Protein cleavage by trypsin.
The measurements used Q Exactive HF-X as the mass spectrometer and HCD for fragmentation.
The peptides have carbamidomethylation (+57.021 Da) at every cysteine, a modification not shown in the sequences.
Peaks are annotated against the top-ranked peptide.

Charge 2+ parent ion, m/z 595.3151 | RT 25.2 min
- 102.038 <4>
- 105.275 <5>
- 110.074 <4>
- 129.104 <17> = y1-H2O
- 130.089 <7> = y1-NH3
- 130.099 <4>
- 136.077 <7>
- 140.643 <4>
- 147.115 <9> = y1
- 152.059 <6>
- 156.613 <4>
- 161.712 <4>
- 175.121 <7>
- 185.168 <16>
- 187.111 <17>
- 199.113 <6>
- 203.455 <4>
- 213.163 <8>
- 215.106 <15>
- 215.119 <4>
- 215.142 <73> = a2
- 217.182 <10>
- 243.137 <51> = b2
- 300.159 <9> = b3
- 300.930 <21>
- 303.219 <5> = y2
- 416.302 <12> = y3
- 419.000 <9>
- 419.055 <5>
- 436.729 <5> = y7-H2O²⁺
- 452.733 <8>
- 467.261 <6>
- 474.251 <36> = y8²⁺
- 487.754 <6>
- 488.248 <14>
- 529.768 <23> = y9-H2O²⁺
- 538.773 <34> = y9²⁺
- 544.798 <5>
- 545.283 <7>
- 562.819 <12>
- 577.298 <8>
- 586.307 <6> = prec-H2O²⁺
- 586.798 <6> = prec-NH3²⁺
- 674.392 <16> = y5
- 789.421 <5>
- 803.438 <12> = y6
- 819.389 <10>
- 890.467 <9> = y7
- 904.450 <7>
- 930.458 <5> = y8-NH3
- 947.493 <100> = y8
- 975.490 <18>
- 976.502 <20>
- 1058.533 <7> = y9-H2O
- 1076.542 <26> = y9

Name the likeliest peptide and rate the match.
#1 IEGSEEEIRK - 99%

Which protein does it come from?
DNA polymerase III PolC-type (polC, A0AAW8RE42, Carnobacterium divergens), residues 826 to 835.

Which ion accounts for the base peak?
m/z 947.493 is labelled y8, which refers to the last 8 residues (GSEEEIRK), charge 1+.

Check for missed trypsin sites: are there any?
missed=1; after R9.